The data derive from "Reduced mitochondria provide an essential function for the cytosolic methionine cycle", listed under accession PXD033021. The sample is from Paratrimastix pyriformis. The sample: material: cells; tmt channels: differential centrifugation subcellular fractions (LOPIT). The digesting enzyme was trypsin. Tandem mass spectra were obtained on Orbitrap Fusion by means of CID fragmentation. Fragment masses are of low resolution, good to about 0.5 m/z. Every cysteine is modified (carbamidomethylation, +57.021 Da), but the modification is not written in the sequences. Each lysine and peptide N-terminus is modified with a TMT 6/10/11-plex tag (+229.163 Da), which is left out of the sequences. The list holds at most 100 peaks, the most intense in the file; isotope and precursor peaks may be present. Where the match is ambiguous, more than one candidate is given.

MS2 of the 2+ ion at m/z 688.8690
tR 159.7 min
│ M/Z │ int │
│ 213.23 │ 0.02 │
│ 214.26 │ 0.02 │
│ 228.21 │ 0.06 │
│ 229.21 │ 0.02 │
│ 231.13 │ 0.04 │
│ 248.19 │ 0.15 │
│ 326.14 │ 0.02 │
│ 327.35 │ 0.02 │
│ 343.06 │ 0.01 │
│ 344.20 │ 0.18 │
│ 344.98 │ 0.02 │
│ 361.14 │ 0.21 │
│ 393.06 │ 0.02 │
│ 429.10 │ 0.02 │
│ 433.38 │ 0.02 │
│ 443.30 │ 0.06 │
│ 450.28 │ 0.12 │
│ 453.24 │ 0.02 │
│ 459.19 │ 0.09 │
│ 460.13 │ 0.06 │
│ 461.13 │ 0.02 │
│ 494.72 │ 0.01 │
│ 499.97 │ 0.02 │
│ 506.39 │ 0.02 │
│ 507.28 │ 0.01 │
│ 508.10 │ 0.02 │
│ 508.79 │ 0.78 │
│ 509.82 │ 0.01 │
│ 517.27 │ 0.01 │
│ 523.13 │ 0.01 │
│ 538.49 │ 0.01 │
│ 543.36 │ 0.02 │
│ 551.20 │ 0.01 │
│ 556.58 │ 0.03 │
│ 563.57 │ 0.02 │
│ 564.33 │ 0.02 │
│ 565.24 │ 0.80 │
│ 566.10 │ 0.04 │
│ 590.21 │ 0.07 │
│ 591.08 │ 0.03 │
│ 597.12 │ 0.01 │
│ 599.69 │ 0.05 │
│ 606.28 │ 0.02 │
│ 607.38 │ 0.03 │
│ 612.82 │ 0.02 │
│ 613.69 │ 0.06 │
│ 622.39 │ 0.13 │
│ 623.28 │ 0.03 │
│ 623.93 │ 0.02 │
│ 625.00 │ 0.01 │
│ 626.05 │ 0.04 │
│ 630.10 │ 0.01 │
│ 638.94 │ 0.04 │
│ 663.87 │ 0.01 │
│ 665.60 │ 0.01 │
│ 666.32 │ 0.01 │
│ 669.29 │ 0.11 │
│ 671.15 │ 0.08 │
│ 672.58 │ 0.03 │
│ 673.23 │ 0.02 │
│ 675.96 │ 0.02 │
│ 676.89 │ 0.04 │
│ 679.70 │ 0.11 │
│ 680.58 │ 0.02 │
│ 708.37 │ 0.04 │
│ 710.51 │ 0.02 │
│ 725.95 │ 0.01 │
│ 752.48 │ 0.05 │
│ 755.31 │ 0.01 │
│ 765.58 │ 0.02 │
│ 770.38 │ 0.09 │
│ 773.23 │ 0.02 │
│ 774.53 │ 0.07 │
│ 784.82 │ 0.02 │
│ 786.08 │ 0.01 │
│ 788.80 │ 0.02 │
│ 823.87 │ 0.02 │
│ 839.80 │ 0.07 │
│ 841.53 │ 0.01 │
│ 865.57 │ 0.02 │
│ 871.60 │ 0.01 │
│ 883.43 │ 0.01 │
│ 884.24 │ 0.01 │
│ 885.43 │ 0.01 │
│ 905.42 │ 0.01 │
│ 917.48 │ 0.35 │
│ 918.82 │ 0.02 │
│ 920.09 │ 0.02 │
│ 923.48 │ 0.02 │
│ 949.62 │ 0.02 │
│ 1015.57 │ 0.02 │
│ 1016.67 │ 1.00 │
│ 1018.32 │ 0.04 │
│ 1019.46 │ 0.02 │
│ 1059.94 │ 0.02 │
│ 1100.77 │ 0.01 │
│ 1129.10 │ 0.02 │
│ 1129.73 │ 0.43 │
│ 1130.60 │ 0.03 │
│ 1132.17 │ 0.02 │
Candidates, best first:
- YLYTFVLND 99%
Calculated mass: 1375.7227 Da
Mass error: +0.6 ppm
Bond coverage: 5 of 8
Source protein: Large subunit ribosomal protein L38e (PAPYR_7711, A0ABQ8UC90)
Protein positions: 41-49
Protein's organism: Paratrimastix pyriformis
Measured neutral mass: 1375.723 Da
Peptide ends: one end was not made by the enzyme
Residues the ladder does not order: Y1-Y3, N8-D9
Ions assigned: 231.13 [y2-NH3] | 248.19 [y2] | 344.20 [y3-NH3] | 361.14 [y3] | 443.30 [y4-NH3] | 590.21 [y5-NH3] | 591.08 [y5-NH3 iso1] | 607.38 [y5] | 669.29 [b3] | 679.70 [prec-H2O++] | 708.37 [y6] | 752.48 [b4-H2O] | 770.38 [b4] | 917.48 [b5] | 1016.67 [b6] | 1129.73 [b7] | 1130.60 [b7 iso1]